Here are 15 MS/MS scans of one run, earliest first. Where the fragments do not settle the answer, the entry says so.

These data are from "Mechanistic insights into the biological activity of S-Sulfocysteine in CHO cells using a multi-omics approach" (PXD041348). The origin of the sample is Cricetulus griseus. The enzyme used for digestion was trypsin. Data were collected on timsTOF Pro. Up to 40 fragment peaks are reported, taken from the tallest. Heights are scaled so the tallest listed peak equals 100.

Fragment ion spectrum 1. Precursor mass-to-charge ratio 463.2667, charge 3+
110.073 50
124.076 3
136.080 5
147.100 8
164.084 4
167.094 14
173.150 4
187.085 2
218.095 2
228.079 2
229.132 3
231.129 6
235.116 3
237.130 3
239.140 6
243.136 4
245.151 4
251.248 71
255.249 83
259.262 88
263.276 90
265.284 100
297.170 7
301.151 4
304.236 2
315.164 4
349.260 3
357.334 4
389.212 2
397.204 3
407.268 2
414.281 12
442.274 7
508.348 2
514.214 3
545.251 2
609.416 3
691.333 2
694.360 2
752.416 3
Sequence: (tmtpro)-HPPEDGK(tmtpro)
P(correct): 0.90
Other candidates: none
Mods: a TMTpro tag on the N-terminus and a TMTpro tag on K7; Mass error: +2.2 ppm
Identified fragments:
110.073  immonium H
414.281  a1
442.274  b1
752.416  y4
508.348  y2

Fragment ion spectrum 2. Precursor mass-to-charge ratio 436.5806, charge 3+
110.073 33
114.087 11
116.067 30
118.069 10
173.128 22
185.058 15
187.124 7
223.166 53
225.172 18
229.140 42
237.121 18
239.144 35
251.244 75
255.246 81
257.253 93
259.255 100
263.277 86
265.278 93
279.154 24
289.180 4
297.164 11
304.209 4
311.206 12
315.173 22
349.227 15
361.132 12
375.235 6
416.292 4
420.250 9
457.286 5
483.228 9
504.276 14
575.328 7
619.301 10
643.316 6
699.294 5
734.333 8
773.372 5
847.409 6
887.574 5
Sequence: (tmtpro)-RLDDESIR
P(correct): 0.90
Other candidates: none
Mods: a TMTpro tag on the N-terminus; Mass error: +2.6 ppm
Identified fragments:
504.276  y4
619.301  y5
734.333  y6
375.235  y3
847.409  y7

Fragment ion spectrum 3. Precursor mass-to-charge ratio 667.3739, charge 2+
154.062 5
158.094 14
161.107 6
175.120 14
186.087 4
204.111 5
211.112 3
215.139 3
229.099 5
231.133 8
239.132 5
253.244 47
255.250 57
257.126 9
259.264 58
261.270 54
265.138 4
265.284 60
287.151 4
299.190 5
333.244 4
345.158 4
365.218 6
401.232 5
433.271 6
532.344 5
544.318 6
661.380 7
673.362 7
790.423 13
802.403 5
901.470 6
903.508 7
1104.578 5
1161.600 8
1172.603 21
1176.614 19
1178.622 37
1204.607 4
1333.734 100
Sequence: (tmtpro)-QVEELQQR
P(correct): 0.90
Other candidates: none
Mods: a TMTpro tag on the N-terminus; Mass error: +0.8 ppm
Identified fragments:
1333.734  precursor
175.120  y1
158.094  y1-NH3
790.423  b4
673.362  y5
903.508  b5
661.380  b3
901.470  y7
433.271  b1
544.318  y4
532.344  b2
802.403  y6

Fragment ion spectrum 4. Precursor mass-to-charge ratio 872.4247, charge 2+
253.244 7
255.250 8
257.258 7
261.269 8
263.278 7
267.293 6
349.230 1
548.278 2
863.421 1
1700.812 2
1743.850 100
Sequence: (tmtpro)-SLEC(cam)STVDGGSTAR
P(correct): 0.60
Other candidates: another sequence or form (prob. 0.40)
Identified fragments:
1743.850  precursor
548.278  y6
863.421  y9

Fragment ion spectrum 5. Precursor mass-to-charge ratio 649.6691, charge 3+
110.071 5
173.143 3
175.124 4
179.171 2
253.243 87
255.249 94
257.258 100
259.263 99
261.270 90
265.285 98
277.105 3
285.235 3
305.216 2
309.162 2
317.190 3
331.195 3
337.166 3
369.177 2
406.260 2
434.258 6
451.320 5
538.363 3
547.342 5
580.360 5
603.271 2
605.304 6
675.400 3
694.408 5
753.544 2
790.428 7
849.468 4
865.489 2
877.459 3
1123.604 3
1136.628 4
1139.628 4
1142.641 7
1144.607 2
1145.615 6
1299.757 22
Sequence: (tmtpro)-ELQDSTQM(ox)NEK(tmtpro)
P(correct): 0.90
Other candidates: none
Mods: a TMTpro tag on the N-terminus, oxidation on M8 and a TMTpro tag on K11; Mass error: -2.9 ppm
Identified fragments:
790.428  b4
434.258  b1
547.342  b2
580.360  y2
694.408  y3
451.320  y1
849.468  a5
675.400  b3
877.459  b5
305.216  cleaved tag
406.260  a1

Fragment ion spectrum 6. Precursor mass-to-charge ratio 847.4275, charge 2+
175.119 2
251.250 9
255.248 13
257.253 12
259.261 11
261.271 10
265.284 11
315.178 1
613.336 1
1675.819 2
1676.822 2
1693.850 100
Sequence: (tmtpro)-ALQQEQEMEQR
P(correct): 0.60
Other candidates: another sequence or form (prob. 0.40)
Identified fragments:
1693.850  precursor
175.119  y1

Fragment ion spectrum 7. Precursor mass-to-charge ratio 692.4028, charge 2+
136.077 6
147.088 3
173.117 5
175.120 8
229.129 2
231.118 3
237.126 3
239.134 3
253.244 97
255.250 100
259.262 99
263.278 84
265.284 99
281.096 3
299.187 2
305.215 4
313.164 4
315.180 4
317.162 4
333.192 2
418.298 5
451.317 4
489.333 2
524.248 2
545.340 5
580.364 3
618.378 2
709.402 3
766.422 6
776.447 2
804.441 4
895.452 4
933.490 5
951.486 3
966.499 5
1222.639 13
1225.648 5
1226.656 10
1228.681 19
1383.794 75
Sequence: (tmtpro)-LAEGEEK(tmtpro)
P(correct): 0.90
Other candidates: none
Mods: a TMTpro tag on the N-terminus and a TMTpro tag on K7; Mass error: +0.6 ppm
Identified fragments:
1383.794  precursor
766.422  y4
966.499  y6
418.298  b1
933.490  b6
895.452  y5
451.317  y1
305.215  cleaved tag
804.441  b5
709.402  y3
580.364  y2
618.378  b3
776.447  a5
489.333  b2

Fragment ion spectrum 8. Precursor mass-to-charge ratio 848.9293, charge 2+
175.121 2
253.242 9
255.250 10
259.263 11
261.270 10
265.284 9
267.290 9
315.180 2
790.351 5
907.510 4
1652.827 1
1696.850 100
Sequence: (tmtpro)-STLSVDTPEQC(cam)R
P(correct): 0.60
Other candidates: another sequence or form (prob. 0.40)
Identified fragments:
1696.850  precursor
790.351  y6
907.510  b6
175.121  y1

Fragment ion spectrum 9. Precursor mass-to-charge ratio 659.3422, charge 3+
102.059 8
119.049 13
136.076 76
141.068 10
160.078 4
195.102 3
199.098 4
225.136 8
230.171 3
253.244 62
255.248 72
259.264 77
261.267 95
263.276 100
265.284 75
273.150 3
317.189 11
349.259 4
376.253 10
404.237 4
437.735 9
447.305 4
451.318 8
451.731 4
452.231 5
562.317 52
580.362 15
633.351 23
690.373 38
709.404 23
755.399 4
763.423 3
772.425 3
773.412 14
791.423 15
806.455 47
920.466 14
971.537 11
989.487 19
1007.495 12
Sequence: (tmtpro)-AADAGTESYPEEK(tmtpro)
P(correct): 0.99
Other candidates: none
Mods: a TMTpro tag on the N-terminus and a TMTpro tag on K13; Mass error: +0.8 ppm
Identified fragments:
136.076  immonium Y
562.317  b3
806.455  y4
690.373  b5
709.404  y3
633.351  b4
989.487  b8-H2O
791.423  b6
580.362  y2
920.466  b7
773.412  b6-H2O
1007.495  b8
376.253  b1
451.318  y1
763.423  a6

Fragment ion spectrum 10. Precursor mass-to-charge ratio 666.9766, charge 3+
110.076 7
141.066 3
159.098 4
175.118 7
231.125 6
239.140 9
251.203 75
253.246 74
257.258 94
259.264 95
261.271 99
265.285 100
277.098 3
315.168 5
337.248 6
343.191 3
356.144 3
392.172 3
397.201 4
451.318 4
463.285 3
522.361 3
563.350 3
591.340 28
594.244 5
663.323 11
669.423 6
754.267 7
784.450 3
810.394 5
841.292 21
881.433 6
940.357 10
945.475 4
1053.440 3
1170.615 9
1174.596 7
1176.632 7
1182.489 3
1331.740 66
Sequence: (tmtpro)-TGQPEELVSC(cam)SDC(cam)GR
P(correct): 0.90
Other candidates: none
Mods: a TMTpro tag on the N-terminus, carbamidomethylation on C10 and carbamidomethylation on C13; Mass error: -1.4 ppm
Identified fragments:
591.340  b3
841.292  y7
940.357  y8
754.267  y6
175.118  y1
392.172  y3
463.285  b2
563.350  a3
1182.489  y10
1053.440  y9

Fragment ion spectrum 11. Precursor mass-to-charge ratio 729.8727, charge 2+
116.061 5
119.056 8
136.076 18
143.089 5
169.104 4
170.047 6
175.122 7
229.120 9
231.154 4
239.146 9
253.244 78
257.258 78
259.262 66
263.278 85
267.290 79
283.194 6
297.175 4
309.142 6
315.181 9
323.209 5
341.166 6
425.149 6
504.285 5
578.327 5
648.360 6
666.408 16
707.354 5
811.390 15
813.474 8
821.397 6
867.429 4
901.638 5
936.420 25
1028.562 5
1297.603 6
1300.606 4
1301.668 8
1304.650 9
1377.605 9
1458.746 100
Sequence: (tmtpro)-LDDSYSEAVR
P(correct): 0.60
Other candidates: another sequence or form (prob. 0.40)
Identified fragments:
1458.746  precursor
136.076  immonium Y
811.390  y7
175.122  y1
648.360  b3

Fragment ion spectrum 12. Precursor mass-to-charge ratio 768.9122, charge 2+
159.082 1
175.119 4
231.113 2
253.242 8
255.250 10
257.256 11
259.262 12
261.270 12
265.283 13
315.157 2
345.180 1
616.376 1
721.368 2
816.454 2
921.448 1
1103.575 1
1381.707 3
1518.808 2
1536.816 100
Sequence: (tmtpro)-EATDAELSQLR
P(correct): 0.90
Other candidates: none
Mods: a TMTpro tag on the N-terminus; Mass error: -1.1 ppm
Identified fragments:
1536.816  precursor
175.119  y1
816.454  y7
721.368  b4
921.448  b6
616.376  y5
1103.575  y10

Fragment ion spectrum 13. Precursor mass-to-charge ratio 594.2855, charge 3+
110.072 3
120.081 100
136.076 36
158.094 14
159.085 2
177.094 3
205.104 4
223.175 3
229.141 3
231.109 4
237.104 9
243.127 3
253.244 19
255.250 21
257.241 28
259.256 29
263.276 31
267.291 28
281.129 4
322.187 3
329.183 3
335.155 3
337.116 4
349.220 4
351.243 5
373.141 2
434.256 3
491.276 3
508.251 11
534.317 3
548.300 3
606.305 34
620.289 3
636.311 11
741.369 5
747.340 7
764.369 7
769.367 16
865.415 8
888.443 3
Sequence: (tmtpro)-EGDYFTQQGEFR
P(correct): 0.99
Other candidates: none
Mods: a TMTpro tag on the N-terminus; Mass error: -2.4 ppm
Identified fragments:
120.081  immonium F
136.076  immonium Y
606.305  b3
769.367  b4
158.094  y1-NH3
636.311  y5
508.251  y4
865.415  y7
764.369  y6
747.340  y6-NH3
741.369  a4
491.276  b2
322.187  y2
434.256  b1

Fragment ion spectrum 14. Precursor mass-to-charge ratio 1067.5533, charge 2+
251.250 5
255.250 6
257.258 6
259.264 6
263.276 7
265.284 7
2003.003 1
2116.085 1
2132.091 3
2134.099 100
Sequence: (tmtpro)-NSDVLQSPLDSAARDEL
P(correct): 0.60
Other candidates: another sequence or form (prob. 0.40)
Identified fragments:
2134.099  precursor
2003.003  b16

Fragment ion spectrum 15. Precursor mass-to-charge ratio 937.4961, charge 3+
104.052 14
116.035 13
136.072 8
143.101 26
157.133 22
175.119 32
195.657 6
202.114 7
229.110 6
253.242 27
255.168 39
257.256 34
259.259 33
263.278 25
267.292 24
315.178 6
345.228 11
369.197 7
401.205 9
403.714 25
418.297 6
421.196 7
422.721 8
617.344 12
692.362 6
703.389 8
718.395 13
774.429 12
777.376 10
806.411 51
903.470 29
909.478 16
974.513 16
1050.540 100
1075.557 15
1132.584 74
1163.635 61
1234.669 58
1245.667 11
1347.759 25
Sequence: (tmtpro)-IC(cam)NNMLLAISMIGTAEAMNLGIR
P(correct): 0.99
Other candidates: none
Mods: a TMTpro tag on the N-terminus and carbamidomethylation on C2; Mass error: +0.6 ppm
Identified fragments:
1050.540  b6
1132.584  y11
1163.635  b7
1234.669  b8
806.411  b4
175.119  y1
903.470  y8
1347.759  b9
974.513  y9
1075.557  y10
104.052  immonium M
774.429  y7
345.228  y3
1245.667  y12
703.389  y6
418.297  b1
692.362  b3